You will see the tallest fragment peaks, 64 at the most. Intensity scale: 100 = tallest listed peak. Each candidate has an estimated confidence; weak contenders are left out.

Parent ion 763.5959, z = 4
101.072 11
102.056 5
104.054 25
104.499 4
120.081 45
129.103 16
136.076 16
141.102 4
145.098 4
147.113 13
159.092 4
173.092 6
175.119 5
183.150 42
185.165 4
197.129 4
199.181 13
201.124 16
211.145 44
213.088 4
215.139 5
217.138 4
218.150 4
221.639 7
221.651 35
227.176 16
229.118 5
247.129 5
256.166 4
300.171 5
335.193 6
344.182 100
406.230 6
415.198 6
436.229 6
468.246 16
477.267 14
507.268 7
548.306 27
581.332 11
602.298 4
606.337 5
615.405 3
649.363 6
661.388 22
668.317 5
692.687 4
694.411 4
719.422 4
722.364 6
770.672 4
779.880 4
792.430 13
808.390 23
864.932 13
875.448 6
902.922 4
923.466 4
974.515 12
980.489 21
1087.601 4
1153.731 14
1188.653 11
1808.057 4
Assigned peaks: {"y1 +K": 147.113, "y3 +TS": 335.193, "y4 +A": 406.230, "y5 +A": 477.267, "y6 +A": 548.306, "y7 +L": 661.388, "y8 +M": 792.430, "y9 +M": 923.466, "y10 +G": 980.489, "b2 +TA": 173.092, "y1-H2O": 129.103, "a2": 145.098, "internal LAA": 256.166, "Imm-E": 102.056, "Imm-M": 104.054, "Imm-F": 120.081}
Rank 1: TASTMENDEESVKEASDFVGMMLAAATSK at M+1
Estimated probability: 80%
Close rivals: TASTMEN[+0.9840]DEESVKEASDFVGMMLAAATSK (prob. 5%)
From protein: Solute carrier family 25 member 36 (SLC25A36, Q96CQ1)
Protein positions: 209-237
Taxon: Homo sapiens

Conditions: The biological material was derived from Homo sapiens. Sample details: material: kidney tissue; method: LC-MS/MS, Q Exactive HF. Protease: trypsin. Acquired with HCD fragmentation.